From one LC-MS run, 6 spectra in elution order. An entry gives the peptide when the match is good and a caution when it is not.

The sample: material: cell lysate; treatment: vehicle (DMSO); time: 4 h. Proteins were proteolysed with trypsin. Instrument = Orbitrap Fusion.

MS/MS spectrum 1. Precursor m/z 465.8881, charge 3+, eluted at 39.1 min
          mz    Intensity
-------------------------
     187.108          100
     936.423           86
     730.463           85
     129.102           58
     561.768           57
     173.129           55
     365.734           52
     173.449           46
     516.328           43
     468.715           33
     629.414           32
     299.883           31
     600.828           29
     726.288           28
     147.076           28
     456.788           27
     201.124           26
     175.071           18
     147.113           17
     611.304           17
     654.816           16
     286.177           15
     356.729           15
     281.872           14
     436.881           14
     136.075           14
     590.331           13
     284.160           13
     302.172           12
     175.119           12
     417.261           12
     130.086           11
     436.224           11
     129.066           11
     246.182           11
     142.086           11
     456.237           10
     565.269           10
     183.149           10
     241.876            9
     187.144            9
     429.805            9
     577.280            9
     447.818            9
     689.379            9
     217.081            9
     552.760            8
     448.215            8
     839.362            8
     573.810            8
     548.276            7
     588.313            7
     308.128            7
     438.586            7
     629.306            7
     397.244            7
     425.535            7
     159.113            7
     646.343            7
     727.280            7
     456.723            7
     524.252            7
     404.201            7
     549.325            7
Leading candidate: SSVK[+58.0055]PIC[+58.0055]EKC[+58.0055]K
Match confidence: low
Alternative assignments: none
Fragment assignments: 936.423 is y7; 129.102 is y1-H2O; 561.768 is y8²⁺; 468.715 is y7²⁺; 726.288 is y5; 147.076 is a2; 175.071 is b2; 147.113 is y1; 611.304 is y9²⁺; 654.816 is y10²⁺; 436.881 is y10³⁺; 130.086 is y1-NH3; 436.224 is y3; 565.269 is y4; 552.760 is y8-H2O²⁺; 839.362 is y6; 308.128 is y2; 397.244 is int. K[+58.0055]PI

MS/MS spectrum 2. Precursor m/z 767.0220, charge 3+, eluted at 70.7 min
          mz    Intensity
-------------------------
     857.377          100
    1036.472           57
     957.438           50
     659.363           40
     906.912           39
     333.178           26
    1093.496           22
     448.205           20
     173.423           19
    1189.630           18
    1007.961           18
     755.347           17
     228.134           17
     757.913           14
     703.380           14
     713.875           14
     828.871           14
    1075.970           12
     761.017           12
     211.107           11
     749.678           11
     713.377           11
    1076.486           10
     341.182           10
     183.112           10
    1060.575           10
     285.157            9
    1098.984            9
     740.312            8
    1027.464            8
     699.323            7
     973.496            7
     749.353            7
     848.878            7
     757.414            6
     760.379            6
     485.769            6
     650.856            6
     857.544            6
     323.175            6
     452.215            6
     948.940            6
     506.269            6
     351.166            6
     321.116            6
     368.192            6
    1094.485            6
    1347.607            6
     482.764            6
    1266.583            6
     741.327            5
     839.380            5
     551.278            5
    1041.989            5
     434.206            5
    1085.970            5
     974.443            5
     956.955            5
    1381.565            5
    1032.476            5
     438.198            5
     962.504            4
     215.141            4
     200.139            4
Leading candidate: LNGTTVGC[+58.0055]VANRSEVYEN[+0.9840]GEK
Match confidence: fairly high
Alternative assignments: none
Fragment assignments: 857.377 is y15²⁺; 1036.472 is y19²⁺; 957.438 is y17²⁺; 906.912 is y16²⁺; 333.178 is y3; 1093.496 is y20²⁺; 448.205 is y4; 1007.961 is y18²⁺; 228.134 is b2; 828.871 is y14²⁺; 761.017 is precursor-H2O³⁺; 211.107 is b2-NH3; 285.157 is b3; 740.312 is y6; 1027.464 is y19-H2O²⁺; 368.192 is b4-H2O; 839.380 is y7; 200.139 is a2

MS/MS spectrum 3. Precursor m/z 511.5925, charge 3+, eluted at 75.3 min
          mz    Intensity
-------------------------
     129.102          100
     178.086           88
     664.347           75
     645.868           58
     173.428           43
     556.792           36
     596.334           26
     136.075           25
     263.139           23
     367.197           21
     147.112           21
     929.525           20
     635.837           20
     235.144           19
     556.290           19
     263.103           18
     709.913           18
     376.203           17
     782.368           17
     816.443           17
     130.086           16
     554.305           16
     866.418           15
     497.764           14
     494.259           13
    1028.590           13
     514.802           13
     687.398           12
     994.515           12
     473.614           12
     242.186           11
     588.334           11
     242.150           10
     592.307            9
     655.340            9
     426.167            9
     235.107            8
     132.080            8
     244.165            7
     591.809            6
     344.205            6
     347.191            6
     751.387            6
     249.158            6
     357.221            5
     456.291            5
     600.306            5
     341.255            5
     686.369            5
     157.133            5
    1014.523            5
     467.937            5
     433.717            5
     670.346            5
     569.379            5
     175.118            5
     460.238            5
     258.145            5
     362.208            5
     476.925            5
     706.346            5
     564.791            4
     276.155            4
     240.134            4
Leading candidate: none found

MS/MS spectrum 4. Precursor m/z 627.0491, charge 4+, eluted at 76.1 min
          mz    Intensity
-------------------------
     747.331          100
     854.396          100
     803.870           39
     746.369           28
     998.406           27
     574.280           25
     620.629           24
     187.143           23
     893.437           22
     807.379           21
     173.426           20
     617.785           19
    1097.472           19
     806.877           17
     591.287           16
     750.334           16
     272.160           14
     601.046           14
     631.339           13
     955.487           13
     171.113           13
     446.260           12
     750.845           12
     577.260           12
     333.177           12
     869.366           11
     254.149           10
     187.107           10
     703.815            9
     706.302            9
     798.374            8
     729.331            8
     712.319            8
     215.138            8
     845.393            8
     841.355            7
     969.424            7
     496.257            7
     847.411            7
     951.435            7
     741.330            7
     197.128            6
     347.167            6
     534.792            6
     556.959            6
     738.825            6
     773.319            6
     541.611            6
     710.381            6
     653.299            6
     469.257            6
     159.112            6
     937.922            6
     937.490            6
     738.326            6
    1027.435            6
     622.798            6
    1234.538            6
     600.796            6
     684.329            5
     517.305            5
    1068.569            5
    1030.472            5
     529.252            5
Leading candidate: K[Carboxymethyl]VSHDDDATKQSELFDNAIADK
Match confidence: very low
Alternative assignments: none
Fragment assignments: 746.369 is y7; 893.437 is y8; 807.379 is b14²⁺ isotope; 806.877 is b14²⁺; 750.334 is b13²⁺; 631.339 is y6; 446.260 is y4; 333.177 is y3; 187.107 is b3²⁺; 741.330 is b13-H2O²⁺; 159.112 is a1; 937.922 is b16²⁺; 1027.435 is b9; 622.798 is precursor-NH3⁴⁺; 1030.472 is b18²⁺

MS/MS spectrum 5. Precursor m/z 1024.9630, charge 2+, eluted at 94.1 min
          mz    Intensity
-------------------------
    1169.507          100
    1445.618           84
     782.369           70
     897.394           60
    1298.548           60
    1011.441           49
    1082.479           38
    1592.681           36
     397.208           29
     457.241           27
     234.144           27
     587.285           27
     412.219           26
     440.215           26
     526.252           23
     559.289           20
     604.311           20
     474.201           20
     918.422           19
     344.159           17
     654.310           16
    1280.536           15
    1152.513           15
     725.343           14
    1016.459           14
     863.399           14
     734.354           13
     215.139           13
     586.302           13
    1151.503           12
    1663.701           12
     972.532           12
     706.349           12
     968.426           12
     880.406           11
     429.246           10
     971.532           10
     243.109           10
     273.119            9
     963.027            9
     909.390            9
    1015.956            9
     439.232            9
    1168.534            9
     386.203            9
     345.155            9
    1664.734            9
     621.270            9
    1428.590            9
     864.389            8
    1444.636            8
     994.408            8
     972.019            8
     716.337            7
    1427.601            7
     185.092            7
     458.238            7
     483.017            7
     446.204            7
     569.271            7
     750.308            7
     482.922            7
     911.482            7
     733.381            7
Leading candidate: LTGNAFFESANN[Deamidated]GAQEYSK
Match confidence: high
Alternative assignments: none
Fragment assignments: 1169.507 is y11; 1445.618 is y13; 782.369 is y7; 897.394 is y8; 1298.548 is y12; 1011.441 is y9; 1082.479 is y10; 1592.681 is y14; 397.208 is y3; 457.241 is b5; 234.144 is y2; 587.285 is b6-NH3; 440.215 is b5-NH3; 526.252 is y4; 604.311 is b6; 344.159 is int. TGNA; 654.310 is y5; 1280.536 is y12-H2O; 1152.513 is y11-H2O isotope; 725.343 is y6; 1016.459 is precursor-NH3²⁺; 863.399 is b8-NH3; 734.354 is b7-NH3; 215.139 is b2; 586.302 is b6-H2O; 1151.503 is y11-H2O; 968.426 is y18²⁺; 429.246 is a5; 243.109 is int. GNA; 273.119 is int. TGN; 909.390 is y17-NH3²⁺; 1015.956 is precursor-H2O²⁺; 439.232 is b5-H2O; 386.203 is b4; 1428.590 is y13-NH3; 994.408 is y9-NH3; 1427.601 is y13-H2O

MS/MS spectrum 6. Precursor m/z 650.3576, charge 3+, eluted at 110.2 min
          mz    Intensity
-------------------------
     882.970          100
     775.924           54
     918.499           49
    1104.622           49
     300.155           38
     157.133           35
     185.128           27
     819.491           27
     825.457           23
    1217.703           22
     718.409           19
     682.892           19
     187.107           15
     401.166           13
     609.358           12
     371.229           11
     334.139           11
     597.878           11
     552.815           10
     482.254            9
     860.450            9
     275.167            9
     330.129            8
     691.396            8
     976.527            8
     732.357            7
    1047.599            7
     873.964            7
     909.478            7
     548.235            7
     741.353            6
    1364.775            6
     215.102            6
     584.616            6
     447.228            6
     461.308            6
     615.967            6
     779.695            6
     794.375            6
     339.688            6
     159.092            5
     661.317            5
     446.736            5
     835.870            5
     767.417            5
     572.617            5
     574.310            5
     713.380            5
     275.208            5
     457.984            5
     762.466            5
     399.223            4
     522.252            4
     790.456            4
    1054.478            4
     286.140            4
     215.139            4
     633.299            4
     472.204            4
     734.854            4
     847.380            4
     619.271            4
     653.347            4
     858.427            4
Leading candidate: LADVDAFLGEVGTTVK[Carboxymethyl]KK
Match confidence: medium
Alternative assignments: none
Fragment assignments: 882.970 is y16²⁺; 775.924 is y14²⁺; 1104.622 is y10; 300.155 is b3; 157.133 is a2; 185.128 is b2; 819.491 is y7; 825.457 is y15²⁺; 1217.703 is y11; 718.409 is y13²⁺; 682.892 is y12²⁺; 187.107 is int. DV-CO; 401.166 is int. ADVD; 609.358 is y11²⁺; 371.229 is a4; 334.139 is int. DAF; 552.815 is y10²⁺; 330.129 is int. DVD; 732.357 is b7; 1047.599 is y9; 873.964 is y16-H2O²⁺; 909.478 is y17-H2O²⁺; 1364.775 is y12; 215.102 is int. DV; 461.308 is y3; 767.417 is y14-NH3²⁺; 275.208 is y2; 762.466 is y6; 399.223 is b4; 286.140 is int. ADV